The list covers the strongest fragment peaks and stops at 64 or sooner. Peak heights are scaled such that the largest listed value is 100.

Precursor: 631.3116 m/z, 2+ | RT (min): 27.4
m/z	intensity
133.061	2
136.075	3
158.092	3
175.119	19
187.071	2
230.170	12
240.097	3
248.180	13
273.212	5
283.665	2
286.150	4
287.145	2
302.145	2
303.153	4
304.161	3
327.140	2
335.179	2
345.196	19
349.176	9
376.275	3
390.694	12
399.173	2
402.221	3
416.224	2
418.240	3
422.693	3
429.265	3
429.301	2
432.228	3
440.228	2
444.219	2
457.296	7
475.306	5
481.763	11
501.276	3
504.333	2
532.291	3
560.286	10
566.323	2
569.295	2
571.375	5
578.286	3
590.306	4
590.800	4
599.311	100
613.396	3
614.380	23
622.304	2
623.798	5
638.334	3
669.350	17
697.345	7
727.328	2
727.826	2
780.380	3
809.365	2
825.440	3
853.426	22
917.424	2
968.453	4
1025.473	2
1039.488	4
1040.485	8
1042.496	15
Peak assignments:
175.119: y1
418.240: y4
917.424: y8
345.196: b1
432.228: b2
560.286: b3
697.345: b4
349.176: b4^2
422.693: b5^2
158.092: y1-17
302.145: y3-17
501.276: y5-64
638.334: y6-64
853.426: y8-64
780.380: b5-64
532.291: a3
669.350: a4
599.311: precursor-64^2
622.304: precursor-18^2
230.170: whole tag
Possible identities:
#1 (tmt)-DSQHM(ox)VSGR: firm
Modifications: a TMT 6/10/11-plex tag on the N-terminus and oxidation on M5 | Elemental formula: C47[13C]4H85N16[15N]O18S | Theoretical neutral mass: 1260.6084 Da | Backbone bonds with an ion: 6 of 8 | Precursor neutral mass: 1260.609 Da | Residues the ladder does not order: V6-G8

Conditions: Material from Drosophila melanogaster was analysed. Proteolysis was carried out with trypsin. The mass spectrometer used was Orbitrap Fusion, with HCD as the fragmentation method.